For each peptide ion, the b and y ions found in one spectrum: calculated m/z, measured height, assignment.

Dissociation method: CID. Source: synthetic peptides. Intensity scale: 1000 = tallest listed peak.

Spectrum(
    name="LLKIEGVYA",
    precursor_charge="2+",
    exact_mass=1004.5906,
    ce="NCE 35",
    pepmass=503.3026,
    ms2=[(227.175, 150, "b2"), (253.118, 720, "y2"), (352.187, 10, "y3"), (355.270, 50, "b3"), (377.247, 10, "b7(2+)"), (409.208, 140, "y4"), (446.761, 10, "y8(2+)"), (458.779, 790, "b8(2+)"), (468.354, 100, "b4"), (538.251, 50, "y5"), (597.397, 240, "b5"), (651.335, 90, "y6"), (654.419, 20, "b6"), (753.487, 1000, "b7"), (779.430, 550, "y7"), (892.514, 30, "y8"), (916.550, 70, "b8")]
)

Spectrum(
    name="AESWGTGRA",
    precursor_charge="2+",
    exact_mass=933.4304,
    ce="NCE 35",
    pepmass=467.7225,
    ms2=[(201.087, 470, "b2"), (246.156, 70, "y2"), (288.119, 200, "b3"), (303.178, 190, "y3"), (324.167, 30, "y6(2+)"), (367.683, 460, "y7(2+)"), (404.225, 190, "y4"), (423.199, 370, "b8(2+)"), (432.204, 110, "y8(2+)"), (461.247, 890, "y5"), (474.198, 40, "b4"), (531.220, 50, "b5"), (632.267, 60, "b6"), (647.326, 350, "y6"), (689.289, 10, "b7"), (734.358, 1000, "y7")]
)

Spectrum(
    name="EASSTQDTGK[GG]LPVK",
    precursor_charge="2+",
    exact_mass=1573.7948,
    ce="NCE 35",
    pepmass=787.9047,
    ms2=[(246.181, 20, "y2"), (288.119, 10, "b3"), (343.234, 1000, "y3"), (375.151, 10, "b4"), (456.318, 600, "y4"), (476.199, 40, "b5"), (486.280, 10, "y8(2+)"), (550.309, 50, "y9(2+)"), (600.833, 150, "y10(2+)"), (604.257, 50, "b6"), (616.791, 40, "b11(2+)"), (644.349, 230, "y11(2+)"), (665.318, 30, "b12(2+)"), (687.865, 690, "y12(2+)"), (698.456, 130, "y5"), (714.852, 40, "b13(2+)"), (719.284, 150, "b7"), (723.383, 120, "y13(2+)"), (755.477, 560, "y6"), (820.332, 60, "b8"), (856.525, 630, "y7"), (877.353, 20, "b9"), (971.552, 600, "y8"), (1099.611, 370, "y9"), (1119.491, 290, "b10"), (1200.658, 180, "y10"), (1232.575, 660, "b11"), (1287.690, 70, "y11"), (1374.722, 30, "y12"), (1428.697, 140, "b13")]
)

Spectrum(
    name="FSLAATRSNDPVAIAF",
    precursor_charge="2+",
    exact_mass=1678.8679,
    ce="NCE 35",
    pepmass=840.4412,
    ms2=[(350.207, 20, "y3"), (421.245, 10, "y4"), (617.366, 90, "y6"), (630.323, 40, "b12(2+)"), (665.841, 450, "b13(2+)"), (666.849, 30, "y13(2+)"), (722.383, 1000, "b14(2+)"), (723.391, 40, "y14(2+)"), (732.393, 20, "y7"), (747.415, 70, "b7"), (757.902, 700, "b15(2+)"), (766.907, 20, "y15(2+)"), (933.468, 10, "y9"), (948.490, 40, "b9"), (1063.517, 190, "b10"), (1089.569, 20, "y10"), (1190.616, 20, "y11"), (1259.638, 90, "b12"), (1261.654, 20, "y12"), (1330.675, 130, "b13"), (1332.691, 20, "y13"), (1443.759, 30, "b14")]
)

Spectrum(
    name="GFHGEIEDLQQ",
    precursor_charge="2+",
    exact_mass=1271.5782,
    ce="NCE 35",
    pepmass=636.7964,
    ms2=[(205.097, 20, "b2"), (275.135, 170, "y2"), (342.156, 40, "b3"), (388.219, 80, "y3"), (399.178, 20, "b4"), (443.190, 10, "b8(2+)"), (499.733, 170, "b9(2+)"), (503.246, 110, "y4"), (528.220, 110, "b5"), (534.751, 40, "y9(2+)"), (563.762, 330, "b10(2+)"), (608.286, 40, "y10(2+)"), (641.304, 20, "b6"), (745.373, 60, "y6"), (770.347, 260, "b7"), (885.374, 150, "b8"), (931.437, 30, "y8"), (998.458, 580, "b9"), (1068.496, 10, "y9"), (1126.516, 1000, "b10")]
)

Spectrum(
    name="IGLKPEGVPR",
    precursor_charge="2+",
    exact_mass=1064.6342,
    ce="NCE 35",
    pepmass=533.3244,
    ms2=[(175.119, 20, "y1"), (255.176, 10, "b5(2+)"), (272.172, 30, "y2"), (284.197, 20, "b3"), (327.682, 20, "y6(2+)"), (391.730, 120, "y7(2+)"), (412.292, 30, "b4"), (428.262, 110, "y4"), (448.272, 30, "y8(2+)"), (476.782, 110, "y9(2+)"), (509.345, 10, "b5"), (557.304, 20, "y5"), (638.387, 30, "b6"), (654.357, 1000, "y6"), (782.452, 50, "y7"), (794.477, 40, "b8")]
)

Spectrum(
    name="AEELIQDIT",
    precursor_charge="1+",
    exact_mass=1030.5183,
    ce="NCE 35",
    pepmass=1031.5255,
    ms2=[(443.214, 20, "b4"), (476.235, 20, "y4"), (556.298, 70, "b5"), (589.319, 10, "y5"), (684.356, 50, "b6"), (702.403, 10, "y6"), (799.383, 190, "b7"), (912.467, 1000, "b8")]
)

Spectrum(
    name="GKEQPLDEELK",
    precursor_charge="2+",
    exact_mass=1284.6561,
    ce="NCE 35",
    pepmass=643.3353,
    ms2=[(186.124, 30, "b2"), (260.197, 100, "y2"), (315.166, 70, "b3"), (389.239, 30, "y3"), (422.227, 40, "y7(2+)"), (443.225, 80, "b4"), (486.256, 20, "y8(2+)"), (513.741, 20, "b9(2+)"), (518.282, 280, "y4"), (540.278, 20, "b5"), (550.777, 40, "y9(2+)"), (570.283, 50, "b10(2+)"), (614.825, 160, "y10(2+)"), (633.309, 140, "y5"), (653.362, 20, "b6"), (746.393, 40, "y6"), (768.389, 250, "b7"), (843.446, 1000, "y7"), (897.431, 50, "b8"), (971.504, 130, "y8"), (1026.474, 210, "b9"), (1100.547, 360, "y9"), (1139.558, 110, "b10")]
)

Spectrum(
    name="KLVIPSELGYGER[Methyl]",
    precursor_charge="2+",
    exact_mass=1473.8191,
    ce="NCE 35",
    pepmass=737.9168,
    ms2=[(242.186, 10, "b2"), (318.177, 10, "y2"), (341.255, 40, "b3"), (354.687, 30, "y6(2+)"), (454.339, 300, "b4"), (511.251, 60, "y9(2+)"), (538.262, 10, "y4"), (551.392, 10, "b5"), (567.793, 40, "y10(2+)"), (595.283, 30, "y5"), (617.327, 10, "y11(2+)"), (638.424, 10, "b6"), (643.853, 20, "b12(2+)"), (673.869, 60, "y12(2+)"), (708.367, 60, "y6"), (767.466, 20, "b7"), (837.410, 10, "y7"), (880.550, 20, "b8"), (924.442, 20, "y8"), (937.572, 10, "b9"), (1021.495, 1000, "y9"), (1100.635, 10, "b10"), (1134.579, 130, "y10"), (1233.647, 110, "y11"), (1286.699, 20, "b12"), (1346.731, 50, "y12")]
)

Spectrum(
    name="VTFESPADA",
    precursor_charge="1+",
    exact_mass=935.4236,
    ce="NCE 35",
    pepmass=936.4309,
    ms2=[(373.172, 820, "y4"), (460.204, 370, "y5"), (477.234, 20, "b4"), (564.266, 370, "b5"), (589.246, 90, "y6"), (661.319, 70, "b6"), (732.356, 320, "b7"), (736.315, 310, "y7"), (837.362, 60, "y8"), (847.383, 1000, "b8")]
)